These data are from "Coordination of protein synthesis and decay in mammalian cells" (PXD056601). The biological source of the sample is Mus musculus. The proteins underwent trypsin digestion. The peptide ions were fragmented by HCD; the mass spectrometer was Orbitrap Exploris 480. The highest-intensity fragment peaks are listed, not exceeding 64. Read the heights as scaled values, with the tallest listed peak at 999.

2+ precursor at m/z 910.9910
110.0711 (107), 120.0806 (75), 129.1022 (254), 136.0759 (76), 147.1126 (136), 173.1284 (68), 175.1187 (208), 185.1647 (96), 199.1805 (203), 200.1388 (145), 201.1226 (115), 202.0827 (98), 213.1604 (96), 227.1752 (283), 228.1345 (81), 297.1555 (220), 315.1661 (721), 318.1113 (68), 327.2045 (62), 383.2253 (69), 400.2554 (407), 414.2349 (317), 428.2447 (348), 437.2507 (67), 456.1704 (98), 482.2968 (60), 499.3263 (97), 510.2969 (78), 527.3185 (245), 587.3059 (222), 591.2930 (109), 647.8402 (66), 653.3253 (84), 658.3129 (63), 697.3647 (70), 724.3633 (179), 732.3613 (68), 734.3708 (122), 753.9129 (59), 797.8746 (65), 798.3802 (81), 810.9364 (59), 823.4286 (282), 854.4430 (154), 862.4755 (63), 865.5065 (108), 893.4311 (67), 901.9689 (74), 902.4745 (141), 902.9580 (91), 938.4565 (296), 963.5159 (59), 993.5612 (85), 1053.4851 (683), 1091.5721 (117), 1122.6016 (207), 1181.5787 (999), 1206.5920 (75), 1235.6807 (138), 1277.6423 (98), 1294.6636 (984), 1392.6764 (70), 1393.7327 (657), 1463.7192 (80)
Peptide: ISNIVIKDDVASEVYR
Match confidence: 99%
Modified residues: none
Theoretical neutral mass: 1819.9680 Da
Error: -0.3 ppm
Matched intensity: 67%
Cleavages seen: 13 of 15
Protein match: GPI-anchor transamidase component PIGS (Pigs, Q6PD26)
Organism: Mus musculus
Neutral mass: 1819.967 Da
Peak identities:
imm. Y 136.0759
a2 173.1284
y1 175.1187
internal IV-28 185.1647
internal NI-28 200.1388
b2 201.1226
internal SN 202.0827
internal IV 213.1604
internal NI 228.1345
b3-18 297.1555
b3 315.1661
internal NIV 327.2045
internal SNIV 414.2349
y3 437.2507
a5 499.3263
b5-17 510.2969
b5 527.3185
y10^2 591.2930
y11^2 647.8402
y5 653.3253
y12^2 697.3647
y6 724.3633
y13^2 753.9129
y14^2 810.9364
y7 823.4286
y15^2 854.4430
b8-18 865.5065
p-17^2 902.4745
y8 938.4565
y9 1053.4851
y10 1181.5787
y11-17 1277.6423
y11 1294.6636
y12 1393.7327